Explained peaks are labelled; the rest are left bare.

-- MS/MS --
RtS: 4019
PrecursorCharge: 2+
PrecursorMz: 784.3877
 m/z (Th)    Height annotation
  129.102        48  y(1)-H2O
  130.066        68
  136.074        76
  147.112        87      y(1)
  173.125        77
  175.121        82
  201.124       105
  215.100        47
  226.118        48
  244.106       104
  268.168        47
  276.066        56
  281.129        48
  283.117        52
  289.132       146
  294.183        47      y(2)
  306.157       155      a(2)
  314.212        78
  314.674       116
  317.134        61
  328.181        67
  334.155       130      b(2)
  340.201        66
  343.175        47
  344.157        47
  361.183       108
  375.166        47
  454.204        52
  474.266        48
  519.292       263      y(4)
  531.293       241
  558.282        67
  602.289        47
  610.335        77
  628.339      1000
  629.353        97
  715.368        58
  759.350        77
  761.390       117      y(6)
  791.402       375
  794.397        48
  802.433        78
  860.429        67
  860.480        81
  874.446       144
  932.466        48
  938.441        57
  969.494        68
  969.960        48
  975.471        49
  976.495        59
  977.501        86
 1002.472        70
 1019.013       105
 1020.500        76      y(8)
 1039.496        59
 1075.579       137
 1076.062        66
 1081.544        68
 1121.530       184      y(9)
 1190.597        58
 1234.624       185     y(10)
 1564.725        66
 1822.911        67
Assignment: WFLTC[Carbamidomethyl]VNQPQFK
Probability: 99%
Mods: carbamidomethylation on C5; Chemical formula: C74H106N18O18S; Calculated mass: 1566.7653 Da; Neutral mass: 1566.761 Da; Order not shown by the fragments: W1-F2, C5-V6, N7-Q8, P9-Q10

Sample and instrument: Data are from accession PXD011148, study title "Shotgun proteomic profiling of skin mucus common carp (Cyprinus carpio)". Sample: Cyprinus carpio. Sample conditions: material: skin mucus; treatment: Ichthyophthirius multifiliis exposure by cohabitation; time: 1 day post-exposure; group: exposed 1 day. Proteins were proteolysed with trypsin. Mass spectrometer: TripleTOF 5600.